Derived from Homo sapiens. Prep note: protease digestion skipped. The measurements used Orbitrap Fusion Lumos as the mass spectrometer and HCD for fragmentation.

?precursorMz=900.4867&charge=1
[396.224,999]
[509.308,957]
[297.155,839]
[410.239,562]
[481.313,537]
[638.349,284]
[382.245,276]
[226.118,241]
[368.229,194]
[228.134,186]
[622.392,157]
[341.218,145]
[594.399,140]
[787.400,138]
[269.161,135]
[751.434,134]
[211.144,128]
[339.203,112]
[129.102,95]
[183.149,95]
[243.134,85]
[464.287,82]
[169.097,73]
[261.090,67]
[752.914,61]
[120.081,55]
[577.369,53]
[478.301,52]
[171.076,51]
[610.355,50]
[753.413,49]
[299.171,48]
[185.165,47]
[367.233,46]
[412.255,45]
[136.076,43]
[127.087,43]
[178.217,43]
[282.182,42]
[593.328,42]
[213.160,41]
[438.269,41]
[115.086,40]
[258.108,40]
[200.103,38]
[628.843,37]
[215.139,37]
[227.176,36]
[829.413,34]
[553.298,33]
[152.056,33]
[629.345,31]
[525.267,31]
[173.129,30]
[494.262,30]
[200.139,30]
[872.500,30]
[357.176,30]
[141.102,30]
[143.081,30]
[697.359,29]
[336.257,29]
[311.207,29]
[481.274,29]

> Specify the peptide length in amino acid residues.
It contains 9 residues.

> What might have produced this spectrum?
#1 IPAGAVLEM (prob. 0.99)

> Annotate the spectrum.
183.149 a2; 200.103 int(AGA); 211.144 b2; 226.118 int(PAG); 228.134 int(GAV); 261.090 y2-H2O; 282.182 b3; 297.155 int(PAGA); 299.171 int(AGAV); 311.207 a4; 339.203 b4; 341.218 int(GAVL); 382.245 a5; 396.224 int(PAGAV); 410.239 b5; 481.313 a6; 509.308 b6; 594.399 a7; 622.392 b7; 751.434 b8; 787.400 y8

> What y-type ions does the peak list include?
y8.